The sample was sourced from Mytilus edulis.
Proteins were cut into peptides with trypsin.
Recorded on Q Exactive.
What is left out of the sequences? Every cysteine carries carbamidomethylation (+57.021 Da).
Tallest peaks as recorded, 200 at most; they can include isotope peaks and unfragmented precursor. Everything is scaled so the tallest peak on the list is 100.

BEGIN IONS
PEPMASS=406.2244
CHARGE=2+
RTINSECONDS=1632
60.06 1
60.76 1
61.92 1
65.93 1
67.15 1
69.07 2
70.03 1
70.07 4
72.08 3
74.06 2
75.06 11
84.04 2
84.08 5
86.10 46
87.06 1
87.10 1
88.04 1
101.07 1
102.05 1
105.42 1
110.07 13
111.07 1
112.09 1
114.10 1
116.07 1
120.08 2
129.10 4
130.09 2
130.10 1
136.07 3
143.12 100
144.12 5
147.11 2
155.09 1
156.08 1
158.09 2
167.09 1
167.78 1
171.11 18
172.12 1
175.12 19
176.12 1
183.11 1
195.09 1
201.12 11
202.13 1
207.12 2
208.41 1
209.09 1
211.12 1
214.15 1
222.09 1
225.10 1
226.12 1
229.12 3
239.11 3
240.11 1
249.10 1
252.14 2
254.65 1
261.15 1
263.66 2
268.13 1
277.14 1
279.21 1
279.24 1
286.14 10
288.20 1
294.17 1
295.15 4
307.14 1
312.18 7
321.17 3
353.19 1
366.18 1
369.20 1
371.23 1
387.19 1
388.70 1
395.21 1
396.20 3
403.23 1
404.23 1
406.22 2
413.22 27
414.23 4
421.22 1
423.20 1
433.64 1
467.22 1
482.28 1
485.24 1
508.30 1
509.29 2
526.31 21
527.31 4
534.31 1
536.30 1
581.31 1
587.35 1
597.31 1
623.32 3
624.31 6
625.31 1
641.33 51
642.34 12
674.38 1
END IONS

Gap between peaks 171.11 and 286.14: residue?
Taking the difference yields 115.03, in agreement with aspartate (D), residue mass 115.03.

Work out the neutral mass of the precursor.
From (m/z − 1.00728) × 2 we get 810.434 Da.

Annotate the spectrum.
175.12: y1
312.18: y2
413.22: y3
526.31: y4
263.66: y4++
641.33: y5
321.17: y5++
171.11: b2
286.14: b3
158.09: y1-NH3
294.17: y2-H2O
295.15: y2-NH3
395.21: y3-H2O
396.20: y3-NH3
508.30: y4-H2O
509.29: y4-NH3
254.65: y4-H2O++
623.32: y5-H2O
624.31: y5-NH3
369.20: y6-NH3++
268.13: b3-H2O
143.12: a2
406.22: prec++
201.12: ID-CO internal
211.12: TH-CO internal
229.12: ID internal
239.11: TH internal
467.22: DITH internal
74.06: T immonium
86.10: L/I immonium
88.04: D immonium
110.07: H immonium
112.09: R-NH3 immonium
87.10: L/I immonium isotope
111.07: H immonium isotope
144.12: a2 isotope
172.12: b2 isotope
176.12: y1 isotope
202.13: ID-CO internal isotope
240.11: TH internal isotope
414.23: y3 isotope
527.31: y4 isotope
625.31: y5-NH3 isotope
642.34: y5 isotope

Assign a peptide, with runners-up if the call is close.
GIDITHR (99%)

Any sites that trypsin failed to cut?
None were missed.

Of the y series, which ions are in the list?
y1, y2, y3, y4 and y5.

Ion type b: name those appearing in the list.
b2 and b3.